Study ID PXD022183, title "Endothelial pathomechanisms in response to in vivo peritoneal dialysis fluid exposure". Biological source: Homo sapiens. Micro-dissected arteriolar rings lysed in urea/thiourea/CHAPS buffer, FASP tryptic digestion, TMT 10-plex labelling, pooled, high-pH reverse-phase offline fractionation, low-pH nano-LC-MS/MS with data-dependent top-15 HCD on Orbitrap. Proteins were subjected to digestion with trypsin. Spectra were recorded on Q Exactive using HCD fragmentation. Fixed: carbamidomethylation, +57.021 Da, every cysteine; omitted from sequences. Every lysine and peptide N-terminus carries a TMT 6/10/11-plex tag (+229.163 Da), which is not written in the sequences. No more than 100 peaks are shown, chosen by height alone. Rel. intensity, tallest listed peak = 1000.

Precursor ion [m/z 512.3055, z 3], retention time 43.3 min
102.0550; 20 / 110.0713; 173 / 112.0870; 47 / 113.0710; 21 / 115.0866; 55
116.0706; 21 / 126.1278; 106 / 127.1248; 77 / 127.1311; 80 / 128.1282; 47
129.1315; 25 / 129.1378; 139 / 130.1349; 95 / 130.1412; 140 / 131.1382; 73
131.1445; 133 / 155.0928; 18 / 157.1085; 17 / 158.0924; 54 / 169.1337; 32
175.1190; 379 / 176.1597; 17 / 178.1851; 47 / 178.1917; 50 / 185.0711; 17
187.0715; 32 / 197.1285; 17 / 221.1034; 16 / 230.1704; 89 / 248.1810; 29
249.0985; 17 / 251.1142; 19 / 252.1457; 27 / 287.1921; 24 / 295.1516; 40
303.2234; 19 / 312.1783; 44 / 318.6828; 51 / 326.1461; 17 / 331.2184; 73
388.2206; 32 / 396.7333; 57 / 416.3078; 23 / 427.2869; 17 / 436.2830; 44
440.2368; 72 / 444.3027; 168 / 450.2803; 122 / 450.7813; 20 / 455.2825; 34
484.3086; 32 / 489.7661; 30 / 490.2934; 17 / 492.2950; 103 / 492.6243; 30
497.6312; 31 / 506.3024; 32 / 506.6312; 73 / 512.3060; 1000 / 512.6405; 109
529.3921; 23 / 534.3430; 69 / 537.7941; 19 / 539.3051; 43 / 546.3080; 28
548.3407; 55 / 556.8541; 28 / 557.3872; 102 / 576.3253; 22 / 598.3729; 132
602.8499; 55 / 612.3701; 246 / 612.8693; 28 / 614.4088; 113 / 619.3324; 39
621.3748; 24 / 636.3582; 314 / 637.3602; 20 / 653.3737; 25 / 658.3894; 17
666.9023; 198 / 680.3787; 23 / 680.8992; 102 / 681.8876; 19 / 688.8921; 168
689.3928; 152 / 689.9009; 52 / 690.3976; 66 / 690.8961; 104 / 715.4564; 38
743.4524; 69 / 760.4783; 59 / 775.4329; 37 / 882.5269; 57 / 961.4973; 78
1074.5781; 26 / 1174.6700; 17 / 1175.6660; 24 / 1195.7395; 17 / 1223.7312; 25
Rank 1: TLLGERPVQHR (confident)
Formula: C64[13C]4H116N21[15N]O18; Theoretical neutral mass: 1533.8942 Da; Precursor mass error: +0.3 ppm; Explained intensity: 74%; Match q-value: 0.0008; Species: Homo sapiens; Termini: one end was not made by the enzyme
Labelled peaks:
* 175.1190 = y1 +R
* 312.1783 = y2 +H
* 440.2368 = y3 +Q
* 539.3051 = y4 +V
* 636.3582 = y5 +P
* 318.6828 = y5²⁺
* 396.7333 = y6²⁺ +R
* 489.7661 = y8²⁺ +GE
* 546.3080 = y9²⁺ +L
* 602.8499 = y10²⁺ +L
* 331.2184 = b1 +T
* 444.3027 = b2 +L
* 557.3872 = b3 +L
* 614.4088 = b4 +G
* 743.4524 = b5 +E
* 450.2803 = b6²⁺ +R
* 548.3407 = b8²⁺ +PV
* 1223.7312 = b9 +Q
* 612.3701 = b9²⁺
* 680.8992 = b10²⁺ +H
* 157.1085 = y1-H2O
* 158.0924 = y1-NH3
* 295.1516 = y2-NH3
* 619.3324 = y5-NH3
* 775.4329 = y6-NH3
* 388.2206 = y6-NH3²⁺
* 961.4973 = y8-NH3
* 1074.5781 = y9-NH3
* 537.7941 = y9-NH3²⁺
* 882.5269 = b6-NH3
* 490.2934 = b7-NH3²⁺
* 303.2234 = a1
* 416.3078 = a2
* 529.3921 = a3
* 715.4564 = a5
* 1195.7395 = a9
* 506.3024 = parent-H2O³⁺
* 506.6312 = parent-NH3³⁺
* 512.3060 = parent³⁺
* 169.1337 = internal PV-CO
* 187.0715 = internal GE
* 197.1285 = internal PV
* 102.0550 = Imm-E
* 110.0713 = Imm-H
* 112.0870 = Imm-R-NH3
* 230.1704 = cleaved tag
* 126.1278 = reporter
* 127.1248 = reporter
* 127.1311 = reporter
* 128.1282 = reporter
* 129.1315 = reporter
* 129.1378 = reporter
* 130.1349 = reporter
* 130.1412 = reporter
* 131.1382 = reporter
* 131.1445 = reporter
* 450.7813 = b6²⁺ 13C
* 512.6405 = parent³⁺ 13C
* 612.8693 = b9²⁺ 13C
* 637.3602 = y5 13C